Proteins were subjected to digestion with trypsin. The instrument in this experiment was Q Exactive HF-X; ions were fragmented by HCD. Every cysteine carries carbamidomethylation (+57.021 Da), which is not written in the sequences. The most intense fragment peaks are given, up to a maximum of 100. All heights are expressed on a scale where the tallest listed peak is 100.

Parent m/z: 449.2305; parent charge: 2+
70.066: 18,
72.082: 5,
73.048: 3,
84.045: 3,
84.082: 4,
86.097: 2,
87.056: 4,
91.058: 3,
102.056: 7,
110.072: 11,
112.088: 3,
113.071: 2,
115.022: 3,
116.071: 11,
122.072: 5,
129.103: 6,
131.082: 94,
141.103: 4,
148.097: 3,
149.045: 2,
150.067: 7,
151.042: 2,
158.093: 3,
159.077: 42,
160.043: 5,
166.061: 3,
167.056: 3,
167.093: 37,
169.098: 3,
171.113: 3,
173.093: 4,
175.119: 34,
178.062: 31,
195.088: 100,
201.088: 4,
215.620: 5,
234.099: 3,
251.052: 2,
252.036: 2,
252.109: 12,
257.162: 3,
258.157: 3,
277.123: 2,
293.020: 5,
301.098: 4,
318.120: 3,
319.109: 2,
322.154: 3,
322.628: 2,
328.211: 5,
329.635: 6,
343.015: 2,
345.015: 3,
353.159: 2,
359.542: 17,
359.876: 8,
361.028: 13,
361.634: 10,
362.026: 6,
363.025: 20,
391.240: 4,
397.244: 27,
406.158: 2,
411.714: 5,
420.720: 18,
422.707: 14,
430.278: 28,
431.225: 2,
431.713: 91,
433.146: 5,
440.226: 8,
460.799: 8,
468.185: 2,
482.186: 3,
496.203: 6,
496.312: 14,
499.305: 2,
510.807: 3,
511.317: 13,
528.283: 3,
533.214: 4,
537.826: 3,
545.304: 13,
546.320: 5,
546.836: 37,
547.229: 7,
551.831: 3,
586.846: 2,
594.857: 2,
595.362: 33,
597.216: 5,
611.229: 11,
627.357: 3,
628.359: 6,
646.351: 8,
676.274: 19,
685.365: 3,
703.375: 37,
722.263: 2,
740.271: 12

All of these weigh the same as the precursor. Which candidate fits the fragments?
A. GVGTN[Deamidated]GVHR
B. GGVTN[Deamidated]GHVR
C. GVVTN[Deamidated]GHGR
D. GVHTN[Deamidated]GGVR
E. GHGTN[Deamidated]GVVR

Result: E, GHGTN[Deamidated]GVVR. Matched b and y fragment ions: 2 for A, 2 for B, 2 for C, 2 for D and 10 for E.

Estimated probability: 99%
Identified fragments: [(72.082, "imm V"), (110.072, "imm H"), (112.088, "imm R-17"), (158.093, "y1-17"), (167.093, "a2"), (175.119, "y1"), (195.088, "b2"), (234.099, "b3-18"), (252.109, "b3"), (257.162, "y2-17"), (353.159, "b4"), (411.714, "y8-18^2"), (420.720, "y8^2"), (430.278, "y4"), (440.226, "precursor-18^2"), (468.185, "b5"), (528.283, "y5-17"), (545.304, "y5"), (646.351, "y6"), (685.365, "y7-18"), (703.375, "y7")]